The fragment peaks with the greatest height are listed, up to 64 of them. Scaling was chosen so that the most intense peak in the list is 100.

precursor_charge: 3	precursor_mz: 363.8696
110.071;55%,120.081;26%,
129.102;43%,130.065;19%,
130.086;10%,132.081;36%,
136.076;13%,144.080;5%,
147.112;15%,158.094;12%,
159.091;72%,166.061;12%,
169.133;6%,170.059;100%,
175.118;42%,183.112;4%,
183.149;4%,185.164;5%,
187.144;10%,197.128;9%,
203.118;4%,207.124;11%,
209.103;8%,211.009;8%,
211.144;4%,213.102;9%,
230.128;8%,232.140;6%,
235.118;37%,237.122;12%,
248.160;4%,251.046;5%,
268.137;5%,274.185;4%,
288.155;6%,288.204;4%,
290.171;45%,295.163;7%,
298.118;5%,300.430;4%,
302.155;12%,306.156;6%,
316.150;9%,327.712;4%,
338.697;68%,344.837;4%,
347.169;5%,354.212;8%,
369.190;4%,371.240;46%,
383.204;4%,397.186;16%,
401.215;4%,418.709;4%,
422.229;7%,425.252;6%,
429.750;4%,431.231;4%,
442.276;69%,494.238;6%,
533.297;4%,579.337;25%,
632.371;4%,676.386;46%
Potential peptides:
1. WAGVPHAPVR | firm
Chemical formula: C51H76N16O11
Calculated monoisotopic mass: 1088.5879 Da
Precursor error: -0.9 ppm
From protein: Urocanate hydratase (Uroc1, Q8VC12)
Position in protein: 23-32
Measured neutral mass: 1088.587 Da
Fragment assignments: immonium H 110.071 | y1-NH3 158.094 | immonium W 159.091 | int. VP-CO 169.133 | y1 175.118 | int. VP 197.128 | int. PH-CO 207.124 | int. HA 209.103 | a2 230.128 | int. PH 235.118 | y2 274.185 | y5++ 290.171 | int. PHA 306.156 | y6++ 338.697 | y3-NH3 354.212 | y3 371.240 | y4-NH3 425.252 | y4 442.276 | y5 579.337 | y6 676.386

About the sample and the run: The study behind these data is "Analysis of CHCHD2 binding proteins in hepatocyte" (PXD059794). The sample was prepared from Mus musculus. Sample conditions: material: primary hepatocytes; genotype: overexpression of human CHCHD2 (adenovirus); extract: co-immunoprecipitation eluate. The proteins underwent trypsin digestion. Instrument used: Q Exactive HF.